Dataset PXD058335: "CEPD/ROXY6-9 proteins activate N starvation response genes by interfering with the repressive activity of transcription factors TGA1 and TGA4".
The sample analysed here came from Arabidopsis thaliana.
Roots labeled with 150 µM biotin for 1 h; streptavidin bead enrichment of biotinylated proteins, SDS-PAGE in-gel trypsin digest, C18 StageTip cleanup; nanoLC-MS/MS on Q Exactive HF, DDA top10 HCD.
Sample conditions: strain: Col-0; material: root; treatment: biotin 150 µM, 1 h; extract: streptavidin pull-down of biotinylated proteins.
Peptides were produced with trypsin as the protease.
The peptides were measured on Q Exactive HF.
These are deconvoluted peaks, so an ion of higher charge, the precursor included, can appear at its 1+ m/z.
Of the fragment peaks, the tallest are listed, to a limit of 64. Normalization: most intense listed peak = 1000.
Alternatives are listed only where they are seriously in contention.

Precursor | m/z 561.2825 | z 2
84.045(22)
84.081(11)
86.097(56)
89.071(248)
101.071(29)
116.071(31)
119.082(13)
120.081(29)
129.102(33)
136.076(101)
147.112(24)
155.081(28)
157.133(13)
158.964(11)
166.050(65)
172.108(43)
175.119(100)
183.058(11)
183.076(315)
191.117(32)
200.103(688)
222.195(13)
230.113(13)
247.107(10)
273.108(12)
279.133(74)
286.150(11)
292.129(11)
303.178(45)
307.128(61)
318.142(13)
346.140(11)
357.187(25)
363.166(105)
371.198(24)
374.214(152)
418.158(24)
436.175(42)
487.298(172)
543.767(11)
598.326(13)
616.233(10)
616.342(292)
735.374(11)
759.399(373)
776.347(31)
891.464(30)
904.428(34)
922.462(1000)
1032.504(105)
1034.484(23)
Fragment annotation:
922.462 → y_7
200.103 → b_2
759.399 → y_6
183.076 → b_2-17
616.342 → y_5
487.298 → y_4
374.214 → y_3
1032.504 → y_8-18
363.166 → b_3
136.076 → Y immonium
175.119 → y_1
279.133 → int YE(me)-28
307.128 → int YE(me)
86.097 → L/I immonium
303.178 → y_2
172.108 → a_2
436.175 → int YE(me)E
101.071 → Q immonium
357.187 → y_3-17
418.158 → int YE(me)E-18
371.198 → y_6-18(2+)
84.045 → E-18 immonium
598.326 → y_5-18
273.108 → int E(me)E
286.150 → y_2-17
292.129 → int QY
346.140 → b_3-17
Proposed peptide: AQYE(me)EIAQR
P(correct): 0.90
PTMs: methylation on E4
Elemental formula: C48H76N14O17
Intensity explained: 84%
Backbone bonds with an ion: 7 of 8
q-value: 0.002
Observed mass: 1120.550 Da